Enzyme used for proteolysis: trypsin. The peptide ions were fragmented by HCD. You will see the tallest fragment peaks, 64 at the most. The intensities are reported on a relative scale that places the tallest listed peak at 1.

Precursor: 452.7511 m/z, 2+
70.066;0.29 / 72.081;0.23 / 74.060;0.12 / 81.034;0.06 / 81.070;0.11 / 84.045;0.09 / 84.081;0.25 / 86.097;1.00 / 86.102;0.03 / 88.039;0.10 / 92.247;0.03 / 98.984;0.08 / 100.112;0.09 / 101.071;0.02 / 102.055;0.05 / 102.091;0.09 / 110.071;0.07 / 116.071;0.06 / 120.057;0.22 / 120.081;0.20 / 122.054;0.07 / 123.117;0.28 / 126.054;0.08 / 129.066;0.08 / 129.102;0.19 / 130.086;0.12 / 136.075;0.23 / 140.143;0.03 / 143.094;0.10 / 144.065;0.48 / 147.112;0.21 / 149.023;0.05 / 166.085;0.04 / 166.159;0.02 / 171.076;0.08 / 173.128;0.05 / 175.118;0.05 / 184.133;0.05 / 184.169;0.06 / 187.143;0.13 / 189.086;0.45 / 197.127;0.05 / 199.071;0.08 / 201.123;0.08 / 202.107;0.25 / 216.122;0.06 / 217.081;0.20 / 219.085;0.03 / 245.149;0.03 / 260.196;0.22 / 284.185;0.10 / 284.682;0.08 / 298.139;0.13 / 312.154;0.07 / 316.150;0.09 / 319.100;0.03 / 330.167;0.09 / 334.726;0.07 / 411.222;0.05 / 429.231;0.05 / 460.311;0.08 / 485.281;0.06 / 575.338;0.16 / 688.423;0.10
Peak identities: 147.112 = y1, 260.196 = y2, 460.311 = y4, 575.338 = y5, 688.423 = y6, 217.081 = b2, 330.167 = b3, 129.102 = y1-H2O, 130.086 = y1-NH3, 199.071 = b2-H2O, 312.154 = b3-H2O, 88.039 = a1, 189.086 = a2, 298.139 = internal DTV-H2O, 316.150 = internal DTV, 429.231 = internal IDTV, 72.081 = imm(V), 74.060 = imm(T), 84.081 = imm(K-NH3), 86.097 = imm(L/I)
Suggested sequence: DTIDTVLK
Assignment confidence: 98%
PTMs: none
Formula: C39H69N9O15
Precursor error: -4.0 ppm
Share of listed intensity explained: 48%
Backbone bonds with an ion: 5 of 7
Observed mass: 903.488 Da
Order not shown by the fragments: D1-T2, T5-V6